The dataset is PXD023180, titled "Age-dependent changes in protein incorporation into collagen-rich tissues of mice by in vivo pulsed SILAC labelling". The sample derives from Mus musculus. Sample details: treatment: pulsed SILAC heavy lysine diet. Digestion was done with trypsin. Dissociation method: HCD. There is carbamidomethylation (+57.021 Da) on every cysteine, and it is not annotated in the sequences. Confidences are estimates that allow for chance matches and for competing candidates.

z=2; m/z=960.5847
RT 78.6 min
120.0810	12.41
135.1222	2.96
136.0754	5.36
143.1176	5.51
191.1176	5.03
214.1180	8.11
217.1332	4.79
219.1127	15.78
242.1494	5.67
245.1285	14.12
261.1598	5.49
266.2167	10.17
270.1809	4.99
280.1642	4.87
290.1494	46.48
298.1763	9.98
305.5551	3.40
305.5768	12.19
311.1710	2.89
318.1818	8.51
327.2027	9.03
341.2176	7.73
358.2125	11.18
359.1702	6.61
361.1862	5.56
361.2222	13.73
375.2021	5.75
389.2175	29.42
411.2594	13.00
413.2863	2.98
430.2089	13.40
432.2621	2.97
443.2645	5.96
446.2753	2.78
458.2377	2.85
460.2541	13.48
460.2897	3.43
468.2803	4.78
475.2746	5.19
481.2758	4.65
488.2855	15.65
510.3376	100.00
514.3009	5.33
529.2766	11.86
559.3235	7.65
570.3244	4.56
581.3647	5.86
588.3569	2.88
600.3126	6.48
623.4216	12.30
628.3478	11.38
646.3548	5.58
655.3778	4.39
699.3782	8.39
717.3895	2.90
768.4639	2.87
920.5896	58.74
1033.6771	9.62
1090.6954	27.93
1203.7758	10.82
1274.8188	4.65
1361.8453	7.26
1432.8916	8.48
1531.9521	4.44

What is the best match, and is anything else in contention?
AFAVVASALGIPSLLPFLK[+6.0201]
Estimated probability: 0.99

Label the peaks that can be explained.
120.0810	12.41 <imm F>
135.1222	2.96 <y1-H2O>
136.0754	5.36 <?>
143.1176	5.51 <?>
191.1176	5.03 <a2>
214.1180	8.11 <?>
217.1332	4.79 <int PF-CO>
219.1127	15.78 <b2>
242.1494	5.67 <int ALG>
245.1285	14.12 <int PF>
261.1598	5.49 <int FL>
266.2167	10.17 <y2>
270.1809	4.99 <int AVV>
280.1642	4.87 <int IPS-H2O>
290.1494	46.48 <b3>
298.1763	9.98 <int IPS>
305.5551	3.40 <?>
305.5768	12.19 <?>
311.1710	2.89 <?>
318.1818	8.51 <int FAV>
327.2027	9.03 <?>
341.2176	7.73 <int AVVA>
358.2125	11.18 <int LPF>
359.1702	6.61 <?>
361.1862	5.56 <?>
361.2222	13.73 <a4>
375.2021	5.75 <?>
389.2175	29.42 <b4>
411.2594	13.00 <int IPSL>
413.2863	2.98 <y3>
430.2089	13.40 <?>
432.2621	2.97 <?>
443.2645	5.96 <?>
446.2753	2.78 <?>
458.2377	2.85 <?>
460.2541	13.48 <?>
460.2897	3.43 <a5>
468.2803	4.78 <?>
475.2746	5.19 <?>
481.2758	4.65 <?>
488.2855	15.65 <b5>
510.3376	100.00 <y4>
514.3009	5.33 <?>
529.2766	11.86 <?>
559.3235	7.65 <b6>
570.3244	4.56 <?>
581.3647	5.86 <?>
588.3569	2.88 <?>
600.3126	6.48 <?>
623.4216	12.30 <y5>
628.3478	11.38 <b7-H2O>
646.3548	5.58 <b7>
655.3778	4.39 <int PSLLPF>
699.3782	8.39 <b8-H2O>
717.3895	2.90 <b8>
768.4639	2.87 <?>
920.5896	58.74 <y8>
1033.6771	9.62 <y9>
1090.6954	27.93 <y10>
1203.7758	10.82 <y11>
1274.8188	4.65 <y12>
1361.8453	7.26 <y13>
1432.8916	8.48 <y14>
1531.9521	4.44 <y15>

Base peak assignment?
At m/z 510.3376 the ion is y4, which denotes the last 4 residues (PFLK), charge 1+.

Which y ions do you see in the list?
y2, y3, y4, y5, y8, y9, y10, y11, y12, y13, y14 and y15.